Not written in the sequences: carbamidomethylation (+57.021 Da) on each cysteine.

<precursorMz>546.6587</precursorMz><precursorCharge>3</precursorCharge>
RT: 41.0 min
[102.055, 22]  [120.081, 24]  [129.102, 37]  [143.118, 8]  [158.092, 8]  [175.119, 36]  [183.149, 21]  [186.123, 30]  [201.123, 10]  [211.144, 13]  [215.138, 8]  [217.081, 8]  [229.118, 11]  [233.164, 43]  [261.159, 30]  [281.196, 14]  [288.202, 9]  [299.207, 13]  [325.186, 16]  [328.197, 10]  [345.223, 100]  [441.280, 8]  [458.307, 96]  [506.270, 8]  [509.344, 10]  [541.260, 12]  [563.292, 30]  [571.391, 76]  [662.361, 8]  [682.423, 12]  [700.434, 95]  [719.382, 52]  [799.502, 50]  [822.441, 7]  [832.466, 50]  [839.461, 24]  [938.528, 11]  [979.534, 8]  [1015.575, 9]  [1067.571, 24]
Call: GKLPLNSEVEILGIR 0.50; or GKLPINSEVEILGIR 0.50
The I/L forms fit the peaks equally well.
Peaks accounted for for the first candidate: 102.055 = Imm-E, 158.092 = y1-NH3, 175.119 = y1, 183.149 = int(LP-CO), 186.123 = b2, 201.123 = int(EV-CO), 211.144 = int(LP), 217.081 = int(SE), 229.118 = int(EV), 281.196 = b3-H2O, 288.202 = y2, 299.207 = b3, 325.186 = int(PLN), 328.197 = y3-NH3, 345.223 = y3, 441.280 = y4-NH3, 458.307 = y4, 509.344 = b5, 541.260 = int(PLNSE), 571.391 = y5, 682.423 = y6-H2O, 700.434 = y6, 799.502 = y7, 822.441 = b8-NH3, 839.461 = b8, 938.528 = b9, 1015.575 = y9, 1067.571 = b10

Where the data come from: Experimental condition: organism: Homo sapiens; material: ancient dental calculus; protein fraction: insoluble (GuHCl). Enzymatic digestion was performed using trypsin.